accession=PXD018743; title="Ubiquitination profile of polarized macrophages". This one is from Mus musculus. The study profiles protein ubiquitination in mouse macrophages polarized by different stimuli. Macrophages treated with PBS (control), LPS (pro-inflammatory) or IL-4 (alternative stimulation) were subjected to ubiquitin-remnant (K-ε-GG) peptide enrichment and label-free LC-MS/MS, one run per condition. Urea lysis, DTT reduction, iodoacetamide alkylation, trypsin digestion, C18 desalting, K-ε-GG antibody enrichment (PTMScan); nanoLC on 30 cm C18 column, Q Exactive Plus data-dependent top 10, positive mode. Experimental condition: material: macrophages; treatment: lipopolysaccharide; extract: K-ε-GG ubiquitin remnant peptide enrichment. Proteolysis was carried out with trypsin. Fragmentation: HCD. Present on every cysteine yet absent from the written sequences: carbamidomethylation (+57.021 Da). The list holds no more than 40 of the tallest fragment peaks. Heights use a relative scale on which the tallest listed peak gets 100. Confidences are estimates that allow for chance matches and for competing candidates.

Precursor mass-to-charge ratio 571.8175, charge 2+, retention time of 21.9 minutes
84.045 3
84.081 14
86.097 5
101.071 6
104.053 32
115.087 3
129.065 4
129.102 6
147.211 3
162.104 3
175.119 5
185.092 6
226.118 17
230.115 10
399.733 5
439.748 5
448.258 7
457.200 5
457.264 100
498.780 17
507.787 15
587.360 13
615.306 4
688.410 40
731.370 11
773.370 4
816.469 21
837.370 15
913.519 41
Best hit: GATPQTGLK(gg)R - very strong
Modified residues: a diglycine remnant of ubiquitin on K9
Molecular formula: C47H83N17O16
Matched intensity: 73%
Backbone bonds with an ion: 6 of 9
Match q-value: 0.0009
Species: Mus musculus
Matched peaks:
- imm Q-NH3, 84.045
- imm L/I, 86.097
- a2, 101.071
- b2, 129.065
- y1, 175.119
- internal PQ, 226.118
- b3, 230.115
- y6-H2O^2, 399.733
- y7-H2O^2, 448.258
- y7^2, 457.264
- y8-H2O^2, 498.780
- y8^2, 507.787
- y4, 587.360
- y5, 688.410
- y6, 816.469
- y7, 913.519